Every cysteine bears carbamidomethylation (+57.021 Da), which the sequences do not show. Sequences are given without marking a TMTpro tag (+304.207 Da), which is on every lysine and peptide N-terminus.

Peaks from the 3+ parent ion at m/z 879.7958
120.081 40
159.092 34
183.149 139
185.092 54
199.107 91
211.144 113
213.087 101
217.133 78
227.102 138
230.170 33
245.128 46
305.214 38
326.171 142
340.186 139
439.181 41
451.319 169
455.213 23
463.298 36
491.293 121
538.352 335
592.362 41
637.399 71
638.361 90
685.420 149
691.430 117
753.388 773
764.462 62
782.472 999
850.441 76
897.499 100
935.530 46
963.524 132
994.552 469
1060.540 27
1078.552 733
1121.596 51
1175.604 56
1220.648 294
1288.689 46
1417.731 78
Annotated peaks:
120.081	imm. F
159.092	imm. W
183.149	int(PL-CO)
185.092	int(DP-CO)
199.107	int(EP-CO)
211.144	int(PL)
213.087	int(DP)
217.133	int(PF-CO)
227.102	int(EP)
245.128	int(PF)
305.214	whole tag
326.171	int(DPL)
340.186	int(PLE)
439.181	int(PEPD)
451.319	y1
455.213	int(DPLE)
463.298	a1
491.293	b1
538.352	y2
638.361	b2
685.420	y3
753.388	b3
764.462	y4-H2O
782.472	y4
850.441	b4
897.499	y5
935.530	a5
963.524	b5
994.552	y6
1060.540	b6-H2O
1078.552	b6
1175.604	b7
1220.648	y8
1288.689	b8
1417.731	b9
Leading candidate: WFDPLDPLEPEPDPFSK
Assignment confidence: 0.99
Chemical formula: C113[13C]14H183N21[15N]4O35
Monoisotopic mass: 2636.3660 Da
Share of listed intensity explained: 95%
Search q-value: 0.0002
Protein: Signal-induced proliferation-associated 1 like 3 (Sipa1l3, F1LYG2)
Protein positions: 1281-1297
Protein's organism: Rattus norvegicus
Measured neutral mass: 2636.366 Da
Order taken from the database: P10-E11

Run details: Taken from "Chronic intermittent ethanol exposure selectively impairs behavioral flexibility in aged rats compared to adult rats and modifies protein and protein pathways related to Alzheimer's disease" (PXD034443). The sample analysed here came from Rattus norvegicus. Sample details: material: hippocampus; time: young adult (8 weeks old at start); tmt mix: ethanol gavage and water gavage rats; fraction: 24. The digest was prepared with trypsin. Data were collected on Q Exactive HF.